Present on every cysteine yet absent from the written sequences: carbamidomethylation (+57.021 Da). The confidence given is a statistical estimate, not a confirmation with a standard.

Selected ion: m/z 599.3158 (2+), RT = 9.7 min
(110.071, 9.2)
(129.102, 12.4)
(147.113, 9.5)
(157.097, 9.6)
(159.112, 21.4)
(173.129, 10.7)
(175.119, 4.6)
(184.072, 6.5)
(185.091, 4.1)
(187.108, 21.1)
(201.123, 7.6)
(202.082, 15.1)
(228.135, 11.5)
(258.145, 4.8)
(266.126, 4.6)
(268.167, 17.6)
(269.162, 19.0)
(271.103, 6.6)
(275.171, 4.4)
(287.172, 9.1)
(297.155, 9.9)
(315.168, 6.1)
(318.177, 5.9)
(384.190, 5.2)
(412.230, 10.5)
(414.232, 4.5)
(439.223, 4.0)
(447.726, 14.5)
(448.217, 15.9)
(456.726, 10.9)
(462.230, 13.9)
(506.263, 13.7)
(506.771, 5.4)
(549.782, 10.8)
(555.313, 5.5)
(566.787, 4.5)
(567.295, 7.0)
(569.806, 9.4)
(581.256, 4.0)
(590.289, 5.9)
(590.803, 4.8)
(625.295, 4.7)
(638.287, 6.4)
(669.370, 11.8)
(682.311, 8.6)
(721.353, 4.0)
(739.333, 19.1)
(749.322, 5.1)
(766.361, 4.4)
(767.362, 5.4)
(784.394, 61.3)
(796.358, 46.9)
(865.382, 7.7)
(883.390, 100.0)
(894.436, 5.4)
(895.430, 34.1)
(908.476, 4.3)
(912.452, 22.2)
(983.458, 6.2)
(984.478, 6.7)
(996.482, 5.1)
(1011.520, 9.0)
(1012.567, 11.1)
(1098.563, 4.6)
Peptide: VSVQN[Deamidated]GSIHQK (highly likely)
Modifications: deamidation on N5; Calculated mass: 1196.6150 Da; Intensity explained: 53%; Protein's organism: Mus musculus; Neutral mass: 1196.617 Da; Residues the ladder does not order: G6-I8
Identified fragments:
immonium H: 110.071
y1-H2O: 129.102
y1: 147.113
a2: 159.112
int(SI-CO): 173.129
b2: 187.108
int(SI): 201.123
int(VQ): 228.135
y2-NH3: 258.145
int(HQ): 266.126
b3-H2O: 268.167
y2: 275.171
int(SVQ-H2O): 297.155
int(SVQ): 315.168
y7-NH3++: 384.190
y3: 412.230
b4: 414.232
y8-H2O++: 447.726
y8-NH3++: 448.217
y8++: 456.726
b9++: 462.230
y9++: 506.263
y10++: 549.782
precursor-NH3++: 590.803
y6: 669.370
y7-NH3: 767.362
y7: 784.394
y8-H2O: 894.436
y8-NH3: 895.430
y8: 912.452
y9: 1011.520
y10: 1098.563

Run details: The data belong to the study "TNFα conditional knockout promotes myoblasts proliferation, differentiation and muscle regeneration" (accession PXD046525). Sample origin: Mus musculus. Recorded for this sample: material: primary myoblasts; genotype: floxed control (Tnf flox); time: 2 days differentiation; extract: cytoplasmic protein fraction. Protease for the digest: trypsin. For these measurements the instrument was Orbitrap Exploris 480 and fragmentation was done by HCD.